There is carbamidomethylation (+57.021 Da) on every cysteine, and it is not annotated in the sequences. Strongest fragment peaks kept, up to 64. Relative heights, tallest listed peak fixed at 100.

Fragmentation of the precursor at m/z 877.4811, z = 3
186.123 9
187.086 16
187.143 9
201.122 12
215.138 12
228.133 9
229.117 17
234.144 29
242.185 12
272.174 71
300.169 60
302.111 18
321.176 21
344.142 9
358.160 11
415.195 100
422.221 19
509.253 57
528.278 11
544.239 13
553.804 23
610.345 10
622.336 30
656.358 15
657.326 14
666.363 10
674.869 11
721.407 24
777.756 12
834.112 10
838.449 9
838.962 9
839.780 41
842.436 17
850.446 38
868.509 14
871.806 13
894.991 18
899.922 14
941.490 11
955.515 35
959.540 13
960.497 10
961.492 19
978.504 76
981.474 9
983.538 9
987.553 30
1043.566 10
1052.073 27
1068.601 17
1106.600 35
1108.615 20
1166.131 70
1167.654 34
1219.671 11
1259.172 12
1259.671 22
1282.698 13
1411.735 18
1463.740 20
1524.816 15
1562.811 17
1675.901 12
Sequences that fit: {"IWDLEGKIIVDELKQEVISTSSK": "99%"}
Modifications: none | Calculated monoisotopic mass: 2629.4214 Da | Explained intensity: 85% | Bond coverage: 20 of 22 | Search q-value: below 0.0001 | From protein: Small ribosomal subunit protein RACK1 (RACK1, P63244) | Protein positions: 258-280 | Protein's organism: Homo sapiens | Precursor neutral mass: 2629.421 Da | Stretches of unproven order: G6-K7, S22-K23
Peak labels: 186.123 (internal GK); 201.122 (internal IS); 229.117 (internal DL); 234.144 (y2); 242.185 (internal KI); 272.174 (a2); 300.169 (b2); 302.111 (internal WD); 321.176 (y3); 344.142 (internal VDE); 358.160 (internal DLE); 415.195 (b3); 422.221 (y4); 509.253 (y5); 528.278 (b4); 544.239 (internal WDLE); 553.804 (y10^2); 610.345 (y11^2); 622.336 (y6); 657.326 (b5); 674.869 (y12^2); 721.407 (y7); 777.756 (y21^3); 838.449 (y15^2); 839.780 (y22^3); 842.436 (b7); 850.446 (y8); 871.806 (parent-NH3^3); 894.991 (y16^2); 955.515 (b8); 960.497 (y9-H2O); 978.504 (y9); 987.553 (y18^2); 1043.566 (y19-NH3^2); 1052.073 (y19^2); 1068.601 (b9); 1106.600 (y10); 1108.615 (y20^2); 1166.131 (y21^2); 1219.671 (y11); 1259.172 (y22^2); 1259.671 (y22^2 isotope); 1282.698 (b11); 1411.735 (b12); 1463.740 (y13); 1524.816 (b13); 1562.811 (y14); 1675.901 (y15)

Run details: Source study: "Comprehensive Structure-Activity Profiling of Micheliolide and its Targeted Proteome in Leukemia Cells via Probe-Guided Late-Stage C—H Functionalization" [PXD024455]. The sample analysed here came from Homo sapiens. Conditions of this sample: strain: M9-ENL1; material: cell lysate; extract: neutravidin pull-down with biotinylated micheliolide probe. Proteins were subjected to digestion with trypsin. The spectra come from Q Exactive Plus, and fragmentation was by HCD.